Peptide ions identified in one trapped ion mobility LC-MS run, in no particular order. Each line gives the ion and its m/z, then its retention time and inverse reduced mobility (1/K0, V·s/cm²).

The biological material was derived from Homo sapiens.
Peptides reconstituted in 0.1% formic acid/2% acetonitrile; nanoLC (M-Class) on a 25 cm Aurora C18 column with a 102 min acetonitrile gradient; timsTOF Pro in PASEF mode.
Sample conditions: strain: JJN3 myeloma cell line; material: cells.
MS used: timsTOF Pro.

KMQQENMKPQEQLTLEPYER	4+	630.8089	61.1	0.878
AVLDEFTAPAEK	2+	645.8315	70.6	0.927
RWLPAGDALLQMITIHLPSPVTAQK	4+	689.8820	110.7	0.919
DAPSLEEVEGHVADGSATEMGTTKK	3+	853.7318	73.3	1.079
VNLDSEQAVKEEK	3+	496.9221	39.9	0.821
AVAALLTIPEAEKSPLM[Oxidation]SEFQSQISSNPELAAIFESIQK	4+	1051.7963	114.5	1.250
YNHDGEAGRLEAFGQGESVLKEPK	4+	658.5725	65.4	0.933
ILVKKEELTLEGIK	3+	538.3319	64.1	0.864
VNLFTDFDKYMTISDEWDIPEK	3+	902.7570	110.6	0.999
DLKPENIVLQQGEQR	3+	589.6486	65.7	0.881
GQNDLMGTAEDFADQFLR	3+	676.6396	112.4	0.940
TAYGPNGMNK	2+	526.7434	33.6	0.837
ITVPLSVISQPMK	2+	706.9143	90.3	0.995
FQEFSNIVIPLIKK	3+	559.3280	95.1	0.850
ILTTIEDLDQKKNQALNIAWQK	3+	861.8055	88.6	1.012
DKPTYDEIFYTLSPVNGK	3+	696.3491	95.0	0.954
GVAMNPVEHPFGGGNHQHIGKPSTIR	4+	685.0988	52.0	0.907
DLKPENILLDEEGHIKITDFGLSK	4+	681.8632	99.8	0.915
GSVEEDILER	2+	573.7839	63.3	0.880
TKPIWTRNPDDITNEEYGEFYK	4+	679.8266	81.6	0.879
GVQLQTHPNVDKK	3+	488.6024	32.6	0.752
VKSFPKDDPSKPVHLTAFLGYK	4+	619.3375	69.2	0.929
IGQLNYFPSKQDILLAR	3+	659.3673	88.9	0.857
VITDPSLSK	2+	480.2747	43.1	0.806
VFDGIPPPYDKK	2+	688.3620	59.2	0.953
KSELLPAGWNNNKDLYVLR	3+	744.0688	84.0	0.945
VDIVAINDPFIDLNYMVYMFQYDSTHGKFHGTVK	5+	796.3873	114.2	0.957
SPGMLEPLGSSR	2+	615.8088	61.0	0.896
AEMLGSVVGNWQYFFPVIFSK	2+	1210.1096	118.7	1.333
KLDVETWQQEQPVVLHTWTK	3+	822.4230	86.1	0.954
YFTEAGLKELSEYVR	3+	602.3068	92.4	0.856
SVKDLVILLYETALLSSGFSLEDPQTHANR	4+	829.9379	118.8	1.051
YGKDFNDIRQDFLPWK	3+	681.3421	90.3	0.852
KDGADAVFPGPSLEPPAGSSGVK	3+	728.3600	74.6	0.886
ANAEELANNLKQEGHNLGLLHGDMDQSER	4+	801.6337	86.7	1.010
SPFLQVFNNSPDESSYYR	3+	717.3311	93.5	0.889
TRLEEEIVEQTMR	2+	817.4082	71.3	1.044
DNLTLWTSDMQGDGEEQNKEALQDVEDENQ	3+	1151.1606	96.2	1.124
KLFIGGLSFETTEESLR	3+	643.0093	92.9	0.859
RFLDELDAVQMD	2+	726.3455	92.6	0.983
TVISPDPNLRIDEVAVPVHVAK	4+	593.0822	86.0	0.909
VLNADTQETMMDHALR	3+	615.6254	66.0	0.897